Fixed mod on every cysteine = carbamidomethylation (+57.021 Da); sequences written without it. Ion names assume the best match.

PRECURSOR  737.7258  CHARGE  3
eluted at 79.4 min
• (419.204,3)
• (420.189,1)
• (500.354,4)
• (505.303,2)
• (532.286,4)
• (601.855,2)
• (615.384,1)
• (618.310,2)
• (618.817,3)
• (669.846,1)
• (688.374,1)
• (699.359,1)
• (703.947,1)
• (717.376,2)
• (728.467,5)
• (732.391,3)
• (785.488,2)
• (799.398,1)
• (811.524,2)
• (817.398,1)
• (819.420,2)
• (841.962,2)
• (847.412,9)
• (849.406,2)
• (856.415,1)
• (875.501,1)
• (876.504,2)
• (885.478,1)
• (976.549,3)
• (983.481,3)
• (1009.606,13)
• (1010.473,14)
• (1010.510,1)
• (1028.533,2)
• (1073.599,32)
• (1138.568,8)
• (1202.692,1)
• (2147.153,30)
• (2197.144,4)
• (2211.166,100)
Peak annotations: {"419.204": "b3", "500.354": "y4", "532.286": "b4", "615.384": "y5", "618.310": "b10++", "618.817": "b10++ isotope", "728.467": "y6", "819.420": "a7", "847.412": "b7", "856.415": "b14++", "875.501": "y7", "976.549": "y8", "1009.606": "y9-CH4SO", "1010.473": "b8", "1010.510": "b17-NH3++", "1073.599": "y9", "1138.568": "b9", "2211.166": "precursor"}
Peptide call: RFDLPSMYKPTM[+15.9949]LDLVLR (confidence 99%)
Chemical formula: C100H163N25O27S2
Calculated monoisotopic mass: 2210.1592 Da
Mass error: -1.6 ppm
Intensity explained: 75%
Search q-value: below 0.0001
Order not shown by the fragments: R1-D3, P5-M7, L15-R18

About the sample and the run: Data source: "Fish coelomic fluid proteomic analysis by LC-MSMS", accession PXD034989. The proteins underwent trypsin digestion. For these measurements the instrument was timsTOF Pro.